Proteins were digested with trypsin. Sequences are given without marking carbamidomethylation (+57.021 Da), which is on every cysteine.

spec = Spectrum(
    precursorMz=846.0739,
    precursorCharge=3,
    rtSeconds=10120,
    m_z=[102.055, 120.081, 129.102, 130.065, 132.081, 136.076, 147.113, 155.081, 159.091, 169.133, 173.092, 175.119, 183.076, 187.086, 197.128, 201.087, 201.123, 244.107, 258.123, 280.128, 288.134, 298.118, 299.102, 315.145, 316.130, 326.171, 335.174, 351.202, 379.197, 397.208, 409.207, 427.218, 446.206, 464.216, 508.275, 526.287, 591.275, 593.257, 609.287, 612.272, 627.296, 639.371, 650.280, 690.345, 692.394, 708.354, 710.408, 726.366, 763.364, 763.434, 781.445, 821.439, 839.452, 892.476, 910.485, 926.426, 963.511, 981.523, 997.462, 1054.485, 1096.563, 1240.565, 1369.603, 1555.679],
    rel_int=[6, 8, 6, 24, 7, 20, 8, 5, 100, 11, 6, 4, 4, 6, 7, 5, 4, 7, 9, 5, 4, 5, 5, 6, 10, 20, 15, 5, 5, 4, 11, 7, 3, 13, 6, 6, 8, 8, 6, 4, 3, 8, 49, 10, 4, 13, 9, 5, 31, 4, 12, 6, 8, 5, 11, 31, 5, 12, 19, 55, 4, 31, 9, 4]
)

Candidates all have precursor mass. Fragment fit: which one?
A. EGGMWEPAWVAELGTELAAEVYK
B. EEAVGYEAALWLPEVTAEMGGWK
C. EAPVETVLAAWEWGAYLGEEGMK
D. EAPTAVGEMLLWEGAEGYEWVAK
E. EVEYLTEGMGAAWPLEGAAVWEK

Which one? C, EAPVETVLAAWEWGAYLGEEGMK. Matches among the b and y ions: 1 for A, 1 for B, 19 for C, 2 for D and 1 for E.

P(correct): 0.99
Peak assignments: 102.055 -> a1, 129.102 -> y1-H2O, 136.076 -> imm. Y, 147.113 -> y1, 159.091 -> imm. W, 169.133 -> int(PV-CO), 173.092 -> a2, 183.076 -> b2-H2O, 197.128 -> int(PV), 201.087 -> b2, 201.123 -> int(TV), 244.107 -> int(WG), 258.123 -> int(AW), 280.128 -> b3-H2O, 288.134 -> int(WE-CO), 298.118 -> int(WE-H2O), 315.145 -> int(WGA), 316.130 -> int(WE), 326.171 -> int(PVE), 335.174 -> y3, 379.197 -> b4-H2O, 397.208 -> b4, 427.218 -> int(PVET), 446.206 -> y4-H2O, 464.216 -> y4, 526.287 -> int(PVETV), 593.257 -> y5, 609.287 -> b6-H2O, 612.272 -> y11-NH3^2, 627.296 -> b6, 639.371 -> int(PVETVL), 650.280 -> y6, 708.354 -> b7-H2O, 726.366 -> b7, 763.364 -> y7, 821.439 -> b8-H2O, 839.452 -> b8, 892.476 -> b9-H2O, 910.485 -> b9, 926.426 -> y8, 963.511 -> b10-H2O, 981.523 -> b10, 997.462 -> y9, 1054.485 -> y10, 1240.565 -> y11, 1369.603 -> y12, 1555.679 -> y13